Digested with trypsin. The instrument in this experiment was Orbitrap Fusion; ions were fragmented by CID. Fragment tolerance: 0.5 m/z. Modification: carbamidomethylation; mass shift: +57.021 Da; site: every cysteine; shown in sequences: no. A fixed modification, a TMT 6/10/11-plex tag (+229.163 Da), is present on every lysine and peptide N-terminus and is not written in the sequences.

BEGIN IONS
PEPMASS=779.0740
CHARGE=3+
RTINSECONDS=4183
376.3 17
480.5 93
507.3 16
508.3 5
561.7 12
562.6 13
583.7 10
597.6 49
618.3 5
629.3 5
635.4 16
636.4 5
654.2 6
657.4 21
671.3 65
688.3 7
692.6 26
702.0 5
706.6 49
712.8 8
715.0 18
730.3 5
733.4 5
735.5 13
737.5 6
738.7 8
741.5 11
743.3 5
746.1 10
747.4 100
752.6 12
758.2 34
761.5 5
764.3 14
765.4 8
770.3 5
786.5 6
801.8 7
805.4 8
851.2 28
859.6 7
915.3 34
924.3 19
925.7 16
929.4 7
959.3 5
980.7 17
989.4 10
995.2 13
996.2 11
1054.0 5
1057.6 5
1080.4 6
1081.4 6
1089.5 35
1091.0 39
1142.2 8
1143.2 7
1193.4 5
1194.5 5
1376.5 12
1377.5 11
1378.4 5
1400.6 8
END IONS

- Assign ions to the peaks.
  376.3 [y1 +K], 507.3 [y2 +M], 635.4 [y3 +Q], 764.3 [y4 +E], 924.3 [y5 +C], 1376.5 [y9], 989.4 [y12^2 +KQD], 959.3 [b4], 480.5 [b4^2], 561.7 [b5^2 +Y], 597.6 [b6^2 +A], 671.3 [b7^2 +F], 706.6 [b8^2 +A], 786.5 [b9^2 +C], 851.2 [b10^2 +E], 915.3 [b11^2 +Q], 618.3 [y3-NH3], 747.4 [y4-NH3], 980.7 [b12^2 or y12-NH3^2], 508.3 [y2 M+1], 636.4 [y3 M+1], 765.4 [y4 M+1], 1377.5 [y9 M+1]

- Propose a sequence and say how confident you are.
  EKQDYAFACEQMK 99%

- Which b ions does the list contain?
  b4, b5, b6, b7, b8, b9, b10 and b11.

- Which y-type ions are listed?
  y1, y2, y3, y4, y5, y9 and y12.